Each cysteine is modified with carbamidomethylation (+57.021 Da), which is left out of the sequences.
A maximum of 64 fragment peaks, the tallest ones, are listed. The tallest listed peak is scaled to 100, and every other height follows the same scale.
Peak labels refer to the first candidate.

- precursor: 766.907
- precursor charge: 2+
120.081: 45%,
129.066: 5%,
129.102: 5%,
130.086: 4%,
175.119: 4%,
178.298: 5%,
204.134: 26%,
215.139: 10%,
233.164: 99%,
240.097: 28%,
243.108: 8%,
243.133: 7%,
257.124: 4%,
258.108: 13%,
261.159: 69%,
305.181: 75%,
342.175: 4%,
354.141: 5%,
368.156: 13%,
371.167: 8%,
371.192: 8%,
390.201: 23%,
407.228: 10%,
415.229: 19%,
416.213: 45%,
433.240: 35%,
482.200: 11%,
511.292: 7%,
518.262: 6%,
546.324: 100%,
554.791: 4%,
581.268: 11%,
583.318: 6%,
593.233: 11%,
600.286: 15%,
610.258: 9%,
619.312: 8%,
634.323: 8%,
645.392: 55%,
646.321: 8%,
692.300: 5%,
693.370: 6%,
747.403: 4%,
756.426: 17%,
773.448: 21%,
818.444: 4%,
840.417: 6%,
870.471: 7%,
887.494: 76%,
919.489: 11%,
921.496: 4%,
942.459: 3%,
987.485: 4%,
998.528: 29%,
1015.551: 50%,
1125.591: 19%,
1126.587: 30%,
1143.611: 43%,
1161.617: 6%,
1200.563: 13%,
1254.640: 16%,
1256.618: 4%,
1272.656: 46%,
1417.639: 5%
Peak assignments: y1 175.119, b2 243.133, b3 371.192, b5 646.321, b7 887.494, y10-H2O 1272.656, b7-NH3 870.471, b8-H2O 998.528, a2 215.139, immonium F 120.081
Possible sequences:
  EIQQFLKEDNIR: long shot, 25%
  EIQFQLKEDNIR: long shot, 25%
  something unlisted: toss-up, 50%
Observed mass: 1531.799 Da

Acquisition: Proteins were digested with trypsin. The peptides were measured on Orbitrap Fusion Lumos. Fragment peaks have been charge-reduced to 1+ wherever their charge could be determined.